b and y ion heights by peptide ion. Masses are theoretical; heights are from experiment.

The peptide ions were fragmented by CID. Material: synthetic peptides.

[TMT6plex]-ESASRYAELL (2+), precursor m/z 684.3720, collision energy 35
1236.642(1) [b9],
1123.558(4) [b8],
1009.531(19) [y9],
994.516(2) [b7],
923.478(2) [b6],
922.499(5) [y8],
851.462(3) [y7],
764.430(1) [y6],
760.415(2) [b5],
618.825(41) [b9^2],
608.329(1) [y5],
604.314(12) [b4],
562.283(100) [b8^2],
517.282(5) [b3],
505.269(1) [y9^2],
497.761(9) [b7^2],
462.243(3) [b6^2],
446.245(3) [b2],
380.711(9) [b5^2],
359.213(9) [b1],
245.186(2) [y2]

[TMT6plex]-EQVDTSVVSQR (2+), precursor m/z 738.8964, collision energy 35
1302.674(8) [b10],
1174.615(5) [b9],
1118.580(21) [y10],
1087.583(27) [b8],
990.521(16) [y9],
988.515(22) [b7],
891.453(22) [y8],
889.446(13) [b6],
802.414(6) [b5],
776.426(100) [y7],
701.367(91) [b4],
675.378(7) [y6],
588.346(4) [y5],
586.340(11) [b3],
489.278(5) [y4],
487.271(20) [b2],
390.210(5) [y3],
359.213(16) [b1],
338.193(2) [y6^2],
303.178(2) [y2]

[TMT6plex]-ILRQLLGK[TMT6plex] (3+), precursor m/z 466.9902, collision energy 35
966.666(2) [b6],
853.582(2) [b5],
787.524(12) [y5],
659.465(16) [y4],
612.439(24) [b3],
546.381(50) [y3],
528.858(14) [y7^2],
512.347(3) [b7^2],
483.837(13) [b6^2],
472.316(2) [y6^2],
456.338(14) [b2],
433.297(100) [y2],
427.295(14) [b5^2],
376.276(11) [y1],
370.753(13) [b4^2],
343.254(11) [b1],
306.723(53) [b3^2],
273.694(3) [y3^2],
188.642(2) [y1^2]

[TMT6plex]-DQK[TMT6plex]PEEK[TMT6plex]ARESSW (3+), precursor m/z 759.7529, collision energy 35
1447.738(15) [y10],
1221.642(7) [y8],
1185.652(11) [b6],
1092.600(13) [y7],
1056.609(20) [b5],
1037.081(2) [b12^2],
967.031(100) [y12^2],
950.049(13) [b10^2],
927.566(2) [b4],
903.002(13) [y11^2],
830.514(20) [b3],
807.477(9) [b8^2],
771.958(7) [b7^2],
735.342(9) [y6],
724.373(48) [y10^2],
675.846(4) [y9^2],
664.305(7) [y5],
611.325(46) [y8^2],
593.329(13) [b6^2],
546.804(30) [y7^2],
528.808(22) [b5^2],
473.256(9) [b2],
415.760(13) [b3^2],
345.197(41) [b1]

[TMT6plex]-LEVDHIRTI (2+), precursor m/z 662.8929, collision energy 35
982.532(7) [y8],
936.535(3) [b6],
853.489(7) [y7],
823.451(7) [b5],
754.421(4) [y6],
686.392(100) [b4],
639.394(97) [y5],
597.346(9) [b8^2],
571.365(5) [b3],
546.822(14) [b7^2],
502.335(2) [y4],
472.297(12) [b2],
468.771(2) [b6^2],
412.229(8) [b5^2],
389.251(2) [y3],
343.254(5) [b1]

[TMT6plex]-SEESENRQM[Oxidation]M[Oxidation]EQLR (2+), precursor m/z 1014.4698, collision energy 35
1237.578(25) [y9],
967.434(50) [y7],
905.405(50) [b6],
791.362(100) [b5],
727.330(50) [y11^2],
575.287(50) [b3],
416.262(25) [y3]

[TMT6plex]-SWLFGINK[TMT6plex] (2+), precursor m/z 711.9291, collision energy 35
1106.656(32) [y7],
1047.583(19) [b7],
933.540(35) [b6],
920.577(47) [y6],
820.456(30) [b5],
807.493(100) [y5],
763.434(59) [b4],
660.424(92) [y4],
616.366(91) [b3],
603.403(18) [y3],
503.282(57) [b2],
490.319(58) [y2],
376.276(24) [y1],
317.202(25) [b1]